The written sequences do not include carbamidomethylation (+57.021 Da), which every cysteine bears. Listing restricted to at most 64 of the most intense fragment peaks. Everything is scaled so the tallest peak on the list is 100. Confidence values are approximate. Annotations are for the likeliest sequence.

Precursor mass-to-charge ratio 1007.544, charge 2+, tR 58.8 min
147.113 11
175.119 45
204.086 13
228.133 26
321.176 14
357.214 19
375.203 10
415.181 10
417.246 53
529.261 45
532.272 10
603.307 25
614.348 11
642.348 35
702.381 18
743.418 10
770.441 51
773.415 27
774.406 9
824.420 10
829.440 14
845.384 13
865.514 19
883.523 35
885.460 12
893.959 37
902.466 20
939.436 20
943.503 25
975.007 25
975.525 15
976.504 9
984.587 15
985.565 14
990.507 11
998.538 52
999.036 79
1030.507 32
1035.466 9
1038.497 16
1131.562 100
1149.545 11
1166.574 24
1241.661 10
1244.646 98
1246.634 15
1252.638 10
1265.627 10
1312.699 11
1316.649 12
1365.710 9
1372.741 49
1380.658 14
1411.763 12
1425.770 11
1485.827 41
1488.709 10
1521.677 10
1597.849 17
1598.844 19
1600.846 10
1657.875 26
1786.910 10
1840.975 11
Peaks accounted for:
ion	m/z
y1	175.119
y3	417.246
y4	532.272
y5	603.307
y6	702.381
y7	773.415
y8	902.466
y9	1030.507
y10	1131.562
y11	1244.646
y12	1372.741
y13	1485.827
y13^2	743.418
y14	1600.846
y15	1657.875
y15^2	829.440
y16	1786.910
y16^2	893.959
y17^2	943.503
b3	357.214
b5	529.261
b6	642.348
b7	770.441
b8	883.523
b9	984.587
b11	1241.661
b12	1312.699
b13	1411.763
b15	1597.849
y16-NH3^2	885.460
b8-H2O	865.514
a6	614.348
precursor-H2O^2	998.538
precursor-NH3^2	999.036
internal EGDL	415.181
b15 isotope	1598.844
First choice: KVEGDLKLTQEAVADLER
Est. probability: 99%
Competing matches: none
Calculated monoisotopic mass: 2013.0742 Da
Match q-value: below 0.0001
Order not fixed by the main ion series: L16-E17
Likely interfering peptide: STDTTEDVQVDNFEISSK, 2+, precursor 1007.96. Ions: y1 147.113, y3 321.176, y7 824.420, y8 939.436, y10 1166.574, y12 1380.658

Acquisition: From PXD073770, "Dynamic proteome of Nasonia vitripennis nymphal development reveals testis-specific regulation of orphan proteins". The biological source of the sample is Nasonia vitripennis. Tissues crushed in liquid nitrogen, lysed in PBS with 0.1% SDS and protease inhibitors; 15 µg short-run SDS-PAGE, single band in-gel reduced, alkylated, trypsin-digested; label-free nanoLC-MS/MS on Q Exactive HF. Proteins were proteolysed with trypsin. Spectra from Q Exactive HF.